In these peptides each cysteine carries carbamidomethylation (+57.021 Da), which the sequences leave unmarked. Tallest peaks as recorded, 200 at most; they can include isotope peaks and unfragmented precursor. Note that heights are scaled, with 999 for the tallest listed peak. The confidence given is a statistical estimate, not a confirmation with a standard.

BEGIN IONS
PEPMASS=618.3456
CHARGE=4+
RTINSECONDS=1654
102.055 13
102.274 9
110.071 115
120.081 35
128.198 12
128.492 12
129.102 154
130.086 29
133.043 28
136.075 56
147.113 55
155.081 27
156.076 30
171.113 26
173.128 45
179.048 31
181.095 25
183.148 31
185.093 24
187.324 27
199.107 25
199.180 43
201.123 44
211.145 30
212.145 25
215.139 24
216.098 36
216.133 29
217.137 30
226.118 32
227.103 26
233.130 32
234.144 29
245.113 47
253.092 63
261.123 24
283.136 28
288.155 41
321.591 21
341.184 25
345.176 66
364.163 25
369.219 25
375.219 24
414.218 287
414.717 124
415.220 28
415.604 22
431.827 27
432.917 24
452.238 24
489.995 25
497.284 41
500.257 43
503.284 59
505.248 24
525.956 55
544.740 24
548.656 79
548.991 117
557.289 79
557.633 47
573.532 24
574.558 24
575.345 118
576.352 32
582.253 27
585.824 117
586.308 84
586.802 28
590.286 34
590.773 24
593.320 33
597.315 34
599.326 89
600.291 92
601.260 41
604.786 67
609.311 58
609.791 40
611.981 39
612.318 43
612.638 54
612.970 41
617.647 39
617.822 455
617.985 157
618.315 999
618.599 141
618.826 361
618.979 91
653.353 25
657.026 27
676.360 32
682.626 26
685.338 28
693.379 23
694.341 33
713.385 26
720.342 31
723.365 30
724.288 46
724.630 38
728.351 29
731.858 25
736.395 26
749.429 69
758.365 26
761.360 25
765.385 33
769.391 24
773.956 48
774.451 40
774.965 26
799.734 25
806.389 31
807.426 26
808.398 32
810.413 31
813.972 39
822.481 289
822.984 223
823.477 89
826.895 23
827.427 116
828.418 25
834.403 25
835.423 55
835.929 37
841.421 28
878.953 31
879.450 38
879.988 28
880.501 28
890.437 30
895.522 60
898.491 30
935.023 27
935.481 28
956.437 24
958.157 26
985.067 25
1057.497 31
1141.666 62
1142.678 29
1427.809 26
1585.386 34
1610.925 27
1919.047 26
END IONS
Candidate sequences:
1) RPLAHHDPPVAIRDPPVVPTASK [probable]
Mods: none; Molecular formula: C111H180N34O30; Theoretical neutral mass: 2469.3605 Da; Explained intensity: 27%; Bond coverage: 10 of 22; Neutral mass: 2469.353 Da
Annotated peaks: 147.113 [y1 +K], 234.144 [y2 +S], 503.284 [y5 +PTA], 895.522 [y9], 773.956 [y15(2+)], 822.481 [y16(2+) +P], 548.656 [y16(3+)], 879.988 [y17(2+) +D], 575.345 [b5], 827.427 [b7 +HD], 414.218 [b7(2+)], 341.184 [b9(3+) +PP], 525.956 [b14(3+)], 935.023 [b17(2+) +PPV], 129.102 [y1-18], 130.086 [y1-17], 216.133 [y2-18], 288.155 [y3-17], 813.972 [y16-17(2+)], 810.413 [b7-17], 110.071 [immonium H], 414.717 [b7(2+) M+1], 415.220 [b7(2+) M+2], 548.991 [y16(3+) M+1], 576.352 [b5 M+1], 774.451 [y15(2+) M+1], 822.984 [y16(2+) M+1]

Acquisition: Experimental condition: run type: standard. Fragmentation by HCD. No biological sample was used; the peptides were synthesised.